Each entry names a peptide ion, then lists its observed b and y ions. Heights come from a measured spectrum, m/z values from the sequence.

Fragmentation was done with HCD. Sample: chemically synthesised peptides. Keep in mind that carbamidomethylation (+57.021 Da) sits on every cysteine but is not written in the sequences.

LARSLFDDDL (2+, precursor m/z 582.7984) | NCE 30
"132.102","410" [y1]
"185.128","110" [b2]
"247.129","380" [y2]
"341.230","110" [b3]
"402.224","120" [b7++]
"428.262","60" [b4]
"459.738","140" [b8++]
"517.251","220" [b9++]
"541.346","400" [b5]
"624.251","40" [y5]
"688.414","550" [b6]
"803.441","410" [b7]
"918.468","500" [b8]
"980.468","70" [y8]
"1033.495","1000" [b9]
"1051.505","80" [y9]

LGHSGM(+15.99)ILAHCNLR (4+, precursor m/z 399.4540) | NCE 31
"171.113","20" [b2]
"175.119","170" [y1]
"281.642","10" [y4++]
"288.203","70" [y2]
"300.134","50" [b6++]
"308.172","70" [b3]
"350.171","830" [y5++]
"385.690","480" [y6++]
"402.246","210" [y3]
"442.232","380" [y7++]
"452.225","90" [b5]
"475.568","50" [y12+++]
"494.575","50" [y13+++]
"498.774","130" [y8++]
"562.277","1000" [y4]
"599.261","290" [b6]
"600.802","60" [y10++]
"644.318","150" [y11++]
"699.336","530" [y5]
"712.345","90" [b7]
"770.373","610" [y6]
"883.457","190" [y7]
"996.541","20" [y8]

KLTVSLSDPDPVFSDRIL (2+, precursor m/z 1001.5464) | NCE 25
"442.302","125" [b4]
"642.419","250" [b6]
"844.477","1000" [b8]
"935.999","250" [b17++]
"946.536","875" [y8]
"1056.557","500" [b10]
"1158.615","750" [y10]

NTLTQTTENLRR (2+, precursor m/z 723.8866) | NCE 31
"175.119","1000" [y1]
"216.098","794" [b2]
"329.182","265" [b3]
"430.230","235" [b4]
"444.304","29" [y3]
"445.246","29" [y7++]
"509.275","88" [y8++]
"558.347","412" [y4]
"559.799","294" [y9++]
"616.341","441" [y10++]
"659.336","88" [b6]
"666.865","294" [y11++]
"687.390","88" [y5]
"788.437","118" [y6]
"889.485","235" [y7]
"1017.544","206" [y8]
"1118.591","265" [y9]
"1231.675","59" [y10]
"1272.654","382" [b11]